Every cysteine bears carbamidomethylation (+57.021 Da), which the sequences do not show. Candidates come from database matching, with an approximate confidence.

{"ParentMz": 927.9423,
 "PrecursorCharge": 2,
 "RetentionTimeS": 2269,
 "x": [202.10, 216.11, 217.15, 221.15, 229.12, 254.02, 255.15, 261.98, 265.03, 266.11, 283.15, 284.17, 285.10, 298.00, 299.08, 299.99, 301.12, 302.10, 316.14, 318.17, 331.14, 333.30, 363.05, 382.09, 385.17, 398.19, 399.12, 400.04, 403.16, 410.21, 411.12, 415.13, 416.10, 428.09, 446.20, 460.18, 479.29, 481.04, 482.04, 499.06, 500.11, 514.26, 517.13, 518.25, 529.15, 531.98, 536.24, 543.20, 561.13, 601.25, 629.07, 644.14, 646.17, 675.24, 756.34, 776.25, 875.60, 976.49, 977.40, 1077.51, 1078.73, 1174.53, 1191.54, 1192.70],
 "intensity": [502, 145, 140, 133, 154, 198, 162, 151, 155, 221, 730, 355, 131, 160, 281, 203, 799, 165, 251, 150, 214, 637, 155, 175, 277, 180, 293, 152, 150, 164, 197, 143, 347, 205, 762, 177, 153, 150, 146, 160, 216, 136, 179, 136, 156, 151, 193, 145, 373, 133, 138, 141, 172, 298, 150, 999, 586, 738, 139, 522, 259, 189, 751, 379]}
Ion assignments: 333.30 y3, 446.20 y4, 561.13 y5, 675.24 y6, 776.25 y7, 875.60 y8, 976.49 y9, 1077.51 y10, 1191.54 y11, 202.10 b2, 301.12 b3, 416.10 b4, 517.13 b5, 316.14 y3-NH3, 543.20 y5-H2O, 1174.53 y11-NH3, 283.15 b3-H2O, 398.19 b4-H2O, 399.12 b4-NH3, 500.11 b5-NH3, 646.17 b6-H2O, 977.40 y9 isotope, 1192.70 y11 isotope
Ranked matches: {"NSVDTFNTTVTNDLGEK": 0.99}
PTMs: none | Chemical formula: C77H123N21O32 | Precursor error: +3.1 ppm | Species: Bacillus subtilis | Precursor neutral mass: 1853.870 Da

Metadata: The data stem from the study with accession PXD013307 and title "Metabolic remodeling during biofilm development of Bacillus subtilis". The sample originates from Bacillus subtilis subsp. subtilis NCIB 3610 = ATCC 6051 = DSM 10. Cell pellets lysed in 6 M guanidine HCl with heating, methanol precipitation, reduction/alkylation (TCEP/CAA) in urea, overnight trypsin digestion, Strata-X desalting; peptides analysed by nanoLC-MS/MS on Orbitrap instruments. Sample details: strain: NCIB 3610; material: pellicle biofilm cells; time: 28 h. The protein sample was treated with trypsin for digestion. Precursors were fragmented using HCD. Fragment m/z values are accurate only to about 0.5.